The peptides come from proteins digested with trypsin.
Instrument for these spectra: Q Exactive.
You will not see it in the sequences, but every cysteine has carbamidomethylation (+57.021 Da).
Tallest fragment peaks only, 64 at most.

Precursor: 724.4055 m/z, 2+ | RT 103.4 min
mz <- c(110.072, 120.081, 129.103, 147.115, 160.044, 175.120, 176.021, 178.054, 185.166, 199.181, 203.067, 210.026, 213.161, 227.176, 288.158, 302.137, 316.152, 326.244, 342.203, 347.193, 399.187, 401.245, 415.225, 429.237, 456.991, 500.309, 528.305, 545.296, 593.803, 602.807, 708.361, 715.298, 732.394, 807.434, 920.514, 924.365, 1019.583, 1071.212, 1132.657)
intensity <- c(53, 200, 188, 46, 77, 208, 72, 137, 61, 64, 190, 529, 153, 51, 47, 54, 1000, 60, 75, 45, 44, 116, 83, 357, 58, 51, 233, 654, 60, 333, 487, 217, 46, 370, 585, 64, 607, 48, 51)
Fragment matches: 147.115 is y(1) +K, 347.193 is y(3) +EA, 545.296 is y(5) +PT, 708.361 is y(6) +Y, 807.434 is y(7) +V, 920.514 is y(8) +I, 1019.583 is y(9) +V, 1132.657 is y(10) +I, 203.067 is b(2) +SD, 316.152 is b(3) +L, 429.237 is b(4) +I, 528.305 is b(5) +V, 129.103 is y(1)-H2O, 288.158 is a(3), 401.245 is a(4), 500.309 is a(5), 185.166 is IV-CO internal, 199.181 is LI-CO internal, 213.161 is IV internal, 227.176 is LI internal, 302.137 is TEA internal, 326.244 is LIV internal, 342.203 is DLI internal, 399.187 is PTEA internal
What it could be:
#1 SDLIVIVYPTEAK, probability 99%
Modifications: none; Molecular formula: C67H110N14O21; Monoisotopic mass: 1446.7970 Da; Precursor error: -0.4 ppm; Cleavages seen: 9 of 12; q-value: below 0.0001; Precursor neutral mass: 1446.796 Da